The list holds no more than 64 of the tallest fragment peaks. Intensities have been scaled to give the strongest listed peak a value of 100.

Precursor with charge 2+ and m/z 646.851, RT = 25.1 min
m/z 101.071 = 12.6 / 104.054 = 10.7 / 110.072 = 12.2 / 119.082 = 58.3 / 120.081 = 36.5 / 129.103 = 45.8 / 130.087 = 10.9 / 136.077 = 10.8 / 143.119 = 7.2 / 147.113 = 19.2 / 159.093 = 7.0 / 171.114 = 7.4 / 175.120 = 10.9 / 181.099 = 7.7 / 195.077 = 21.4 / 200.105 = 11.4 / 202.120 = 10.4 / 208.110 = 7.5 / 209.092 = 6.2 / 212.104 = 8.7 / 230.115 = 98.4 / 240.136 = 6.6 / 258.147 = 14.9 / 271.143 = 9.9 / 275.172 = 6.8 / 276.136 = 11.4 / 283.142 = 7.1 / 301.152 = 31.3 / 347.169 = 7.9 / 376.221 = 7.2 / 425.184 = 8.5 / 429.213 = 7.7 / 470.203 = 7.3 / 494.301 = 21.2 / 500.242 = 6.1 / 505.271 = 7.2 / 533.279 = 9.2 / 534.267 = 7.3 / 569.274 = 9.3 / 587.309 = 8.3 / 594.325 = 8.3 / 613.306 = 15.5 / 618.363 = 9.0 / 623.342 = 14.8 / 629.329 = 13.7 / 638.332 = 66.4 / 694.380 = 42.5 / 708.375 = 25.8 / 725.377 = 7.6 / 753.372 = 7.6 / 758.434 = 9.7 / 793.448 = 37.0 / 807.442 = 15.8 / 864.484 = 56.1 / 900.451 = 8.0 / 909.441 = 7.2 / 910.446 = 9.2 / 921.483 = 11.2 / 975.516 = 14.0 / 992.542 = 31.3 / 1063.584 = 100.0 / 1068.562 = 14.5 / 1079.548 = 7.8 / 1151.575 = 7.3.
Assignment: TQAQAVAESFIK - 0.99
Elemental formula: C57H93N15O19
Calculated monoisotopic mass: 1291.6772 Da
Species: Acididesulfobacillus acetoxydans
Measured neutral mass: 1291.687 Da
Order taken from the database: T1-Q2, S9-I11
Peak identities:
101.071  imm Q
120.081  imm F
129.103  y1-H2O
130.087  y1-NH3
143.119  internal AV-CO
147.113  y1
171.114  internal AV
200.105  internal QA
202.120  a2
212.104  b2-H2O
230.115  b2
271.143  internal AQA
283.142  b3-H2O
301.152  b3
429.213  b4
494.301  y4
623.342  y5
638.332  prec-NH3²⁺
694.380  y6
793.448  y7
864.484  y8
975.516  y9-NH3
992.542  y9
1063.584  y10

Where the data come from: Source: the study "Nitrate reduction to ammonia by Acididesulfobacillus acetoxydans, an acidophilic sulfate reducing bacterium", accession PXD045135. The sample is from Acididesulfobacillus acetoxydans. Sample details: strain: DSM 29876; material: cells; medium: anoxic basal medium with glycerol and yeast extract; time: mid-exponential phase; treatment: nitrate as electron acceptor (20 mM nitrate). Cleavage enzyme: trypsin. The fragmentation method was HCD, and the measurements were made on Orbitrap Exploris 480.